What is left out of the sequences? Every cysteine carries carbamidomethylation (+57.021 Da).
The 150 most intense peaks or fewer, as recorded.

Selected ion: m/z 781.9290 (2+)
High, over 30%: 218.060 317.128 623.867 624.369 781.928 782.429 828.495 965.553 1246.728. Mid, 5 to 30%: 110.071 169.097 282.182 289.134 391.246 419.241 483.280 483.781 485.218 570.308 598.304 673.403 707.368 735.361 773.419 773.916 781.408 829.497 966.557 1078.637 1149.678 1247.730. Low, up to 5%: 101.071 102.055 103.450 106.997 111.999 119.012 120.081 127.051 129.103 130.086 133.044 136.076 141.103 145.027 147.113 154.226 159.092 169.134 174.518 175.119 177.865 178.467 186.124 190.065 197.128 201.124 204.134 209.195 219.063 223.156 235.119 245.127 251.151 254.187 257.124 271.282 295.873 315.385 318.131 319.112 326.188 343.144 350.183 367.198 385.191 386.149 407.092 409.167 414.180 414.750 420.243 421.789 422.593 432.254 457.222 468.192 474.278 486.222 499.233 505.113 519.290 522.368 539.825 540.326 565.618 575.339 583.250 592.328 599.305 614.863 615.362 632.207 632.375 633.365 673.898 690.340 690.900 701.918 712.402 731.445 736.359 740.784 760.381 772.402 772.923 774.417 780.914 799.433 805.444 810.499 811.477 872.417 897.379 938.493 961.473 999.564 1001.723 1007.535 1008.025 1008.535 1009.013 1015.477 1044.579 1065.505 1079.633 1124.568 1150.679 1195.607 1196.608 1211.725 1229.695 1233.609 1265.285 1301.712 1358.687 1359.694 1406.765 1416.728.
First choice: CGVPAIHPVLSGLSR
ID confidence: confident
Modifications: only the fixed ones; Chemical formula: C68H115N21O19S; Precursor mass error: +2.3 ppm; Neutral mass: 1561.843 Da
Labelled peaks: 110.071 immonium H | 133.044 a1 | 141.103 PA-CO internal | 169.097 PA internal | 169.134 VP-CO internal | 175.119 y1 | 190.065 a2 | 197.128 VP internal | 201.124 LS internal | 218.060 b2 | 219.063 b2 13C | 223.156 IH-CO internal | 235.119 HP internal | 245.127 y2-NH3 | 251.151 IH internal | 282.182 PAI internal | 289.134 a3 | 317.128 b3 | 318.131 b3 13C | 414.180 b4 | 414.750 y8++ | 419.241 PAIH internal | 420.243 PAIH internal 13C | 432.254 y4 | 457.222 a5 | 474.278 y9-H2O++ | 483.280 y9++ | 483.781 y9++ 13C | 485.218 b5 | 486.222 b5 13C | 519.290 y5 | 539.825 y10++ | 540.326 y10++ 13C | 570.308 a6 | 575.339 y11++ | 598.304 b6 | 599.305 b6 13C | 614.863 y12-H2O++ | 615.362 y12-NH3++ | 623.867 y12++ | 624.369 y12++ 13C | 632.375 y6 | 673.403 y13++ | 673.898 y13++ 13C | 701.918 y14++ | 707.368 a7 | 731.445 y7 | 735.361 b7 | 736.359 b7 13C | 772.923 prec-H2O++ | 773.419 prec-NH3++ | 773.916 prec-NH3++ 13C | 774.417 prec-NH3++ 13C2 | 781.928 prec++ | 782.429 prec++ 13C | 811.477 y8-NH3 | 828.495 y8 | 829.497 y8 13C | 965.553 y9 | 966.557 y9 13C | 1044.579 b10 | 1078.637 y10 | 1079.633 y10 13C | 1149.678 y11 | 1150.679 y11 13C | 1229.695 y12-NH3 | 1246.728 y12 | 1247.730 y12 13C | 1301.712 b13

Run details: The sample was taken from Homo sapiens. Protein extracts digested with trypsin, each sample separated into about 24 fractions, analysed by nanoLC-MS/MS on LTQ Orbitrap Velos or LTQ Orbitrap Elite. Ions fragmented via HCD.